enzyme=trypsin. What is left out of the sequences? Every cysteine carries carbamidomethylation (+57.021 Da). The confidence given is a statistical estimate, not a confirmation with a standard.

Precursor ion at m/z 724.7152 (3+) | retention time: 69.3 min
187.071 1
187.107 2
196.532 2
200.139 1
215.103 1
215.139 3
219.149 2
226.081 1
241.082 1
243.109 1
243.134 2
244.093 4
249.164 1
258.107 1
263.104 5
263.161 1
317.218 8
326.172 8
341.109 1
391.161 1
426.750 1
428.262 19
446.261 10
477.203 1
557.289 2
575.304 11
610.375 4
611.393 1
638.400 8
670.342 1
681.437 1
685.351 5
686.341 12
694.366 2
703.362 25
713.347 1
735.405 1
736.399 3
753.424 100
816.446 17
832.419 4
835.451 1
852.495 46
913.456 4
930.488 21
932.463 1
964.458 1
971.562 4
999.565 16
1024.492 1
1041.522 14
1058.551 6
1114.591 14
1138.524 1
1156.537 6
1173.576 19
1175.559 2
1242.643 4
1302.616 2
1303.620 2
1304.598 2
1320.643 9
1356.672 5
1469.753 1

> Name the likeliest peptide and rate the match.
RLGTPLDVFDQNIQEEGLK
Posterior probability: 0.99

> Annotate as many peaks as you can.
m/z 187.071: internal EG
m/z 187.107: internal DV-CO
m/z 215.103: internal DV
m/z 243.109: internal QN
m/z 244.093: internal DQ
m/z 258.107: internal QE
m/z 263.104: internal FD
m/z 263.161: b5(2+)
m/z 317.218: y3
m/z 326.172: internal PLD
m/z 391.161: internal FDQ
m/z 426.750: b8(2+)
m/z 428.262: b4
m/z 446.261: y4
m/z 557.289: y5-H2O
m/z 575.304: y5
m/z 638.400: b6
m/z 670.342: b12-NH3(2+)
m/z 685.351: y6-H2O
m/z 686.341: y6-NH3
m/z 703.362: y6
m/z 736.399: b7-NH3
m/z 753.424: b7
m/z 816.446: y7
m/z 852.495: b8
m/z 913.456: y8-NH3
m/z 930.488: y8
m/z 971.562: a9
m/z 999.565: b9
m/z 1041.522: y9-NH3
m/z 1058.551: y9
m/z 1114.591: b10
m/z 1173.576: y10
m/z 1242.643: b11
m/z 1303.620: y11-NH3
m/z 1320.643: y11